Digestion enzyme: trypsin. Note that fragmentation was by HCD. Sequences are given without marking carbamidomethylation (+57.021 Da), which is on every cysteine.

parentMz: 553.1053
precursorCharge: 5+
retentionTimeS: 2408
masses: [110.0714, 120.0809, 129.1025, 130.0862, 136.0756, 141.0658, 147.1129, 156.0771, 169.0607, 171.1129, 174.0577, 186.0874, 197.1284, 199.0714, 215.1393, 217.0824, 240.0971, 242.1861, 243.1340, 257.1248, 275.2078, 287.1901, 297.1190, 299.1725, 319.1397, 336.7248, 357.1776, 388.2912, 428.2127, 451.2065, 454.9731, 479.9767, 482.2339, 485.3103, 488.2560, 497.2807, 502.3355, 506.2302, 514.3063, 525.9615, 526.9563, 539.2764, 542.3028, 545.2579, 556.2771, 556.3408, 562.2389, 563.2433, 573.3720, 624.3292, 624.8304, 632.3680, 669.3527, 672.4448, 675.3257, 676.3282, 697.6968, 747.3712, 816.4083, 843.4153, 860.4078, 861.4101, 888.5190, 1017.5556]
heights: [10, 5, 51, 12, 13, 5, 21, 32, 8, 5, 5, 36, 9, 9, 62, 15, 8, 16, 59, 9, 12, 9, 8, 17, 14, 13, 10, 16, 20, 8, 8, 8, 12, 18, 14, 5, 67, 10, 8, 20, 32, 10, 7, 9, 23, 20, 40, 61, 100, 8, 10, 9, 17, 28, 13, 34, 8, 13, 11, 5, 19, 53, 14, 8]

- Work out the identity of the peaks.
  y1 +K 147.1129
y2 +K 275.2078
y3 +L 388.2912
y4 +N 502.3355
y5 +A 573.3720
y5^2 287.1901
y6 +V 672.4448
y6^2 336.7248
y8 +SE 888.5190
y9 +E 1017.5556
b2 +AN 186.0874
b4 +QH 451.2065
b9^2 539.2764
b11^2 +GL 624.3292
y1-18 129.1025
y1-17 130.0862
y4-17 485.3103
y5-17 556.3408
b2-17 169.0607
b3-17 297.1190
QLG internal 299.1725
H immonium 110.0714
b11^2 isotope 624.8304

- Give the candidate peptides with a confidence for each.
  ANQHKEQQLGLKQQIESEVANLKK 99%